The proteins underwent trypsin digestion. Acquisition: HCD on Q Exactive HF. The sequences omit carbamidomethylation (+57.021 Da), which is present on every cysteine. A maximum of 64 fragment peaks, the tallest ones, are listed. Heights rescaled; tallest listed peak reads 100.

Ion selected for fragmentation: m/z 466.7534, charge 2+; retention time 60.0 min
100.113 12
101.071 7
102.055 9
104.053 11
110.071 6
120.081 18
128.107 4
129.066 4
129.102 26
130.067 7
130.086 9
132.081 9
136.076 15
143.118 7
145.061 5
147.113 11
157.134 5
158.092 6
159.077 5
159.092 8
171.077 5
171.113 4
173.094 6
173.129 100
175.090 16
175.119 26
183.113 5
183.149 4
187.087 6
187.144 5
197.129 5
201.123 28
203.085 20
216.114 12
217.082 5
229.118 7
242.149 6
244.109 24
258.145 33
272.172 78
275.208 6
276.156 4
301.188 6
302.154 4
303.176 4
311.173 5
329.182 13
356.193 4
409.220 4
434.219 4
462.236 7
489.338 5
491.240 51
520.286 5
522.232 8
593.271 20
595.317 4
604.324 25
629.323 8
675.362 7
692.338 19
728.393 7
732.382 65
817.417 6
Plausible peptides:
* SLGAIGMAGR (99%)
Mods: none | Formula: C38H69N13O12S | Theoretical neutral mass: 931.4909 Da | Backbone bonds with an ion: 7 of 9 | Observed mass: 931.492 Da | Specificity: one end was not made by the enzyme
Identified fragments: 175.12 (y1+), 303.18 (y3+), 434.22 (y4+), 491.24 (y5+), 604.32 (y6+), 675.36 (y7+), 732.38 (y8+), 201.12 (b2+), 258.15 (b3+), 329.18 (b4+), 158.09 (y1-NH3+), 183.11 (b2-H2O+), 311.17 (b4-H2O+), 173.13 (a2+), 301.19 (a4+), 101.07 (internal GA-CO), 129.07 (internal GA), 143.12 (internal LG-CO), 171.11 (internal LG), 175.09 (internal MA-CO), 203.09 (internal MA), 242.15 (internal LGA), 302.15 (internal IGM), 104.05 (immonium M)